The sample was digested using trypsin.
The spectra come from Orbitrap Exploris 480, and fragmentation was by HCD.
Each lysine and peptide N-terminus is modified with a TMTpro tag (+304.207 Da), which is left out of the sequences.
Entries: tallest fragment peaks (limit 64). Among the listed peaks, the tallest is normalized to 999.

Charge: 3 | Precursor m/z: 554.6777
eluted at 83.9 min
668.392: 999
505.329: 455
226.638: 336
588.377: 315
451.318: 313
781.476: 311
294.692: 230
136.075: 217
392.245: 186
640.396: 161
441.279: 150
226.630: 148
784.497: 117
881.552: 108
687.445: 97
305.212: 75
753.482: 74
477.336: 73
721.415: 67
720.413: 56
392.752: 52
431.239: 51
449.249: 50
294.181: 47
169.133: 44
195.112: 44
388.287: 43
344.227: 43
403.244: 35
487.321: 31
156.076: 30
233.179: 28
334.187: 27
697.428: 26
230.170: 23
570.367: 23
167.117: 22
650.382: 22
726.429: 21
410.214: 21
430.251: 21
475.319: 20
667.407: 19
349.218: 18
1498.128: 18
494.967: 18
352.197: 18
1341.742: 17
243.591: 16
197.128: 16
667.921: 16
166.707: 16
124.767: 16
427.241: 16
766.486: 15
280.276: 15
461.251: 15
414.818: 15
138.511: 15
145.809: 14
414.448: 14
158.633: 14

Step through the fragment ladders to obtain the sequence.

A neutral mass of 1661.011 Da follows from the precursor at m/z 554.6777 with charge 3+.

With water plus a proton (19.018) as the starting point, the y ladder from the C-terminus reads:
y1 451.318: +432.300 = K(+304.21)
y2 588.377: +137.059 = H
y3 687.445: +99.068 = V
y4 784.497: +97.052 = P
y5 881.552: +97.055 = P
Interval from the last y ion to the full peptide (MH+): 780.47 = residues not identified by this step

b-ion series, N-terminus onward, starting at 1.007 (a proton):
b1 392.245: +391.238 = S with the terminal +304.21
b2 505.329: +113.084 = L/I
b3 668.392: +163.063 = Y
b4 781.476: +113.084 = L/I

For the matched peptide, SLYIPPVHK, the calculated mass is 1661.016 Da. The mass differences alone cannot distinguish L from I.

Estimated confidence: very strong, 99%
Peaks accounted for: 451.318 -> y1, 588.377 -> y2, 294.692 -> y2^2, 687.445 -> y3, 344.227 -> y3^2, 784.497 -> y4, 392.752 -> y4^2, 881.552 -> y5, 441.279 -> y5^2, 392.245 -> b1, 505.329 -> b2, 668.392 -> b3, 781.476 -> b4, 570.367 -> y2-H2O, 766.486 -> y4-H2O, 487.321 -> b2-H2O, 650.382 -> b3-H2O, 477.336 -> a2, 640.396 -> a3, 753.482 -> a4, 167.117 -> int(PP-CO), 169.133 -> int(PV-CO), 195.112 -> int(PP), 197.128 -> int(PV), 294.181 -> int(PPV), 334.187 -> int(PVH), 431.239 -> int(PPVH), 136.075 -> Y immonium, 305.212 -> tag ion